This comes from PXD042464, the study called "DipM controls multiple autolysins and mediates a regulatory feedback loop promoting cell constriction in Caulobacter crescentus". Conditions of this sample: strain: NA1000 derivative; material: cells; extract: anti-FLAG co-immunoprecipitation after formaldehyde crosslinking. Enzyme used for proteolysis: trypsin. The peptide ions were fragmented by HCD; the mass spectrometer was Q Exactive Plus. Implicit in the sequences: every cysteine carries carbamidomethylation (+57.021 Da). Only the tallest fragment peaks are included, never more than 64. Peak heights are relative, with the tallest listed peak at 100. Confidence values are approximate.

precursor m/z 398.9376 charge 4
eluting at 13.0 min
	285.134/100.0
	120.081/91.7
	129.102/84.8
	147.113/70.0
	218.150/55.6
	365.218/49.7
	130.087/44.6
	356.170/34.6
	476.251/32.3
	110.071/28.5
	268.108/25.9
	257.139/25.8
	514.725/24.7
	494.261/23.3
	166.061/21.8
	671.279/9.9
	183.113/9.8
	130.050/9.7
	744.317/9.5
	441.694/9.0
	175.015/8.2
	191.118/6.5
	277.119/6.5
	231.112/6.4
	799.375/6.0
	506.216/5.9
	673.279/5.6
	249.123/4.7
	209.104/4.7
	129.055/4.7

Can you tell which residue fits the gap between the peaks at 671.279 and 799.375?
They sit 128.096 apart, and that matches lysine (K) (residue mass 128.095).

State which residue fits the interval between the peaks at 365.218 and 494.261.
A residue mass of 129.043, that of glutamate (E), matches the observed gap of 129.043.

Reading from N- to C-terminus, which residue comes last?
K, that is, lysine.

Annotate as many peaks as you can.
imm(H): 110.071
imm(F): 120.081
y(1)-H2O: 129.102
y(1)-NH3: 130.087
y(1): 147.113
y(3)(2+): 183.113
HA internal: 209.104
y(2): 218.150
EF-CO internal: 249.123
a(2): 257.139
EF internal: 277.119
b(2): 285.134
b(3): 356.170
y(3): 365.218
y(4)-H2O: 476.251
y(4): 494.261
b(9)-NH3(2+): 506.216
b(9)(2+): 514.725
b(6): 671.279
b(7): 799.375

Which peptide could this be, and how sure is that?
FHAGEEKNDAEFAK
Conf.: 99%
Alternative assignments: none close

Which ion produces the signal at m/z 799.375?
Assignment for m/z 799.375: b(7), i.e. the first 7 residues (FHAGEEK), charge 1+.

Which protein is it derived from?
Phosphoglycerate kinase (pgk, B8H4J9), residues 119 to 132.

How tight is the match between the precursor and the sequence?
-3.4 ppm, based on a calculated m/z of 398.9389.

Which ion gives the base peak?
m/z 285.134 is assigned as b(2), that is, the first 2 residues (FH), charge 1+.